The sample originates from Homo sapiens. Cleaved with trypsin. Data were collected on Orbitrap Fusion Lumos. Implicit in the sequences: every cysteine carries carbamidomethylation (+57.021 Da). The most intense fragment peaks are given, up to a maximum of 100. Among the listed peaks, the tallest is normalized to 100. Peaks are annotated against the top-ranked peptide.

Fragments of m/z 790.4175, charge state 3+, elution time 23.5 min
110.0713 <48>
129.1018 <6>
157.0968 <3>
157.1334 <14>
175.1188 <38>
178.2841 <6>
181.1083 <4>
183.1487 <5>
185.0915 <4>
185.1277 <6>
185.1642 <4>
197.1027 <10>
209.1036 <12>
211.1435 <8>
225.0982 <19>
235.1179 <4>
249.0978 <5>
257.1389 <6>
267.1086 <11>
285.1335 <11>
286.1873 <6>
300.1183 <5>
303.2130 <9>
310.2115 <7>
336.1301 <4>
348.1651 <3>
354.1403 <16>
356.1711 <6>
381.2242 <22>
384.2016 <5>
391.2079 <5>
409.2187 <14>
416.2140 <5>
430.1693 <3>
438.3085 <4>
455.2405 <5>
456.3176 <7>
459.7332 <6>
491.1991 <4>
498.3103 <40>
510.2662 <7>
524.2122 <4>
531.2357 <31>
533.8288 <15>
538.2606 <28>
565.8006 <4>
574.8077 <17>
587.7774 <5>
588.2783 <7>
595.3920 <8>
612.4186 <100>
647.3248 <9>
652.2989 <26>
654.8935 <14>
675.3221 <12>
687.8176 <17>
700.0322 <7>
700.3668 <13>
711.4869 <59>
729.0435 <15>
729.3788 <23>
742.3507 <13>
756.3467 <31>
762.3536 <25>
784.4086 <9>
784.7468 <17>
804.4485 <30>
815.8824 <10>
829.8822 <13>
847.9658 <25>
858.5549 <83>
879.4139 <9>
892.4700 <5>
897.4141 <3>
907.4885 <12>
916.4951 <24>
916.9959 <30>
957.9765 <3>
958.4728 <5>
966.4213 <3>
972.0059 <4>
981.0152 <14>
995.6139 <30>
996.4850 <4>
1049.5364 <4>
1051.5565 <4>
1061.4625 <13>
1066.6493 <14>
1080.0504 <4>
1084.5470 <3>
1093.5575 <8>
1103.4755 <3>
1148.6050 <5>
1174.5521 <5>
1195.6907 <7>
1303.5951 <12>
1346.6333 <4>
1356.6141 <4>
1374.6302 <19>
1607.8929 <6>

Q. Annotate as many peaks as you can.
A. 175.1188 is y1, 303.2130 is y2, 612.4186 is y5, 711.4869 is y6, 858.5549 is y7, 995.6139 is y8, 498.3103 is y8(2+), 1066.6493 is y9, 533.8288 is y9(2+), 1195.6907 is y10, 654.8935 is y11(2+), 1607.8929 is y14, 804.4485 is y14(2+), 847.9658 is y15(2+), 916.4951 is y16(2+), 981.0152 is y17(2+), 1049.5364 is y18(2+), 700.0322 is y18(3+), 729.0435 is y19(3+), 185.1277 is b2, 409.2187 is b4, 538.2606 is b5, 675.3221 is b6, 762.3536 is b7, 1061.4625 is b10, 531.2357 is b10(2+), 1174.5521 is b11, 587.7774 is b11(2+), 1303.5951 is b12, 652.2989 is b12(2+), 1374.6302 is b13, 687.8176 is b13(2+), 756.3467 is b14(2+), 829.8822 is b15(2+), 879.4139 is b16(2+), 286.1873 is y2-17, 595.3920 is y5-17, 907.4885 is y16-18(2+), 972.0059 is y17-18(2+), 1084.5470 is y19-17(2+), 391.2079 is b4-18, 1356.6141 is b13-18, 157.1334 is a2, 381.2242 is a4, 510.2662 is a5, 647.3248 is a6, 1346.6333 is a13, 784.4086 is precursor-18(3+), 784.7468 is precursor-17(3+), 157.0968 is SP-28 internal, 181.1083 is AH-28 internal, 183.1487 is PL-28 internal, 185.0915 is SP internal, 197.1027 is SH-28 internal, 209.1036 is AH internal, 211.1435 is PL internal, 225.0982 is SH internal, 249.0978 is HE-18 internal, 257.1389 is HF-28 internal, 267.1086 is HE internal, 285.1335 is HF internal, 300.1183 is PSD internal, 310.2115 is VPL internal, 336.1301 is SHE-18 internal, 354.1403 is SHE internal, 356.1711 is AHF internal, 384.2016 is HFV internal, 438.3085 is PLVK internal, 455.2405 is AHFV internal, 491.1991 is SHEH internal, 110.0713 is imm H, 588.2783 is b11(2+) isotope, 700.3668 is y18(3+) isotope, 729.3788 is y19(3+) isotope, 916.9959 is y16(2+) isotope

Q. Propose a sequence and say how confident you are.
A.
1. AISHEHSPSDLEAHFVPLVKR (0.99)